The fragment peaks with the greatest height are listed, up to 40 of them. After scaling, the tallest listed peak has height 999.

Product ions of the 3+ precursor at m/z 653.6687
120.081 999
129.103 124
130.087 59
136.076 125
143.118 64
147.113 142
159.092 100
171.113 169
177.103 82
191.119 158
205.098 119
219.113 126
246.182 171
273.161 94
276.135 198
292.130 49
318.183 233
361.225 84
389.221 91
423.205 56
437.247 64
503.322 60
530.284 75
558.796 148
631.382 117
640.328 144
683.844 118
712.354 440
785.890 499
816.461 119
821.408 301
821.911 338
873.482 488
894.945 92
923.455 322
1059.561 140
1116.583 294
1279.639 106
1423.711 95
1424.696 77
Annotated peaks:
y1+ 147.11
y2+ 246.18
y4+ 503.32
y6+ 631.38
y8+ 816.46
y9+ 873.48
y9++ 437.25
y10+ 1059.56
y10++ 530.28
y11+ 1116.58
y11++ 558.80
y12+ 1279.64
y12++ 640.33
y13++ 683.84
y14+ 1423.71
y14++ 712.35
y15++ 785.89
y16++ 821.41
y17++ 894.95
y18++ 923.46
b2+ 171.11
b3+ 318.18
b4+ 389.22
y1-H2O+ 129.10
y1-NH3+ 130.09
a2+ 143.12
a4+ 361.23
internal GF-CO 177.10
internal FA-CO 191.12
internal GF 205.10
internal FA 219.11
internal GFA 276.14
internal FGS 292.13
internal GFAF 423.21
immonium F 120.08
immonium Y 136.08
immonium W 159.09
y16++ isotope 821.91
Top hit: IGFAFGSYGWGGQGAKEVK, almost certain
Monoisotopic mass: 1957.9686 Da
Source protein: Flavorubredoxin (SAMN02745219_01640, A0A1M6G5M6)
Location: 332-350
Order not shown by the fragments: G12-Q13, G14-A15, K16-E17

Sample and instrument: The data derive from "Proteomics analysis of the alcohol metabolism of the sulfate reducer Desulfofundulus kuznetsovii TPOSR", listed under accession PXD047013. Source species: Desulfofundulus sp. TPOSR. Conditions of this sample: strain: TPOSR (DSM 110707); genome: GCF_011393055.1; material: cells; treatment: lactate (20 mM) as electron donor; time: mid-exponential phase. The proteins underwent trypsin digestion. Setup: Orbitrap Exploris 480, HCD.